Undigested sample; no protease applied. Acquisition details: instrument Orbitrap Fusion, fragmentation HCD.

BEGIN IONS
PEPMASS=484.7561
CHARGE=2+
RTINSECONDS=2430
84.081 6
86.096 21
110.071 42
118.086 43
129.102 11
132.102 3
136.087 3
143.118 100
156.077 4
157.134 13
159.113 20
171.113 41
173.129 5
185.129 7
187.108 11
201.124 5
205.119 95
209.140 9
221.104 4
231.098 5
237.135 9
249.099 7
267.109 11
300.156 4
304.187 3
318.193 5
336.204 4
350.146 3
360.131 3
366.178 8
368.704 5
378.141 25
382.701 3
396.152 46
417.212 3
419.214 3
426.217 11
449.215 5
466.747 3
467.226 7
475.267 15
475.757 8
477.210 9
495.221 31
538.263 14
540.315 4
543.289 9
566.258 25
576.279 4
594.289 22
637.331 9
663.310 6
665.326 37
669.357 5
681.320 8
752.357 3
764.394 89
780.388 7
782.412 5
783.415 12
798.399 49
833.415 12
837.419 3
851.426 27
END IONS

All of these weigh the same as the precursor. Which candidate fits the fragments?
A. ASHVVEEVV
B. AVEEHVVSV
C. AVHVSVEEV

AVEEHVVSV, listed as B. How many b and y ions does each candidate match? 4 for A, 14 for B and 5 for C.

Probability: 0.99
Peaks accounted for: 118.086 = y1; 205.119 = y2; 304.187 = y3; 540.315 = y5; 669.357 = y6; 798.399 = y7; 171.113 = b2; 300.156 = b3; 566.258 = b5; 665.326 = b6; 764.394 = b7; 382.701 = b7²⁺; 851.426 = b8; 426.217 = b8²⁺; 187.108 = y2-H2O; 780.388 = y7-H2O; 833.415 = b8-H2O; 417.212 = b8-H2O²⁺; 143.118 = a2; 538.263 = a5; 637.331 = a6; 209.140 = HV-CO internal; 237.135 = HV internal; 249.099 = EH-H2O internal; 267.109 = EH internal; 336.204 = HVV internal; 366.178 = EHV internal; 378.141 = EEH-H2O internal; 396.152 = EEH internal; 495.221 = VEEH internal; 110.071 = H immonium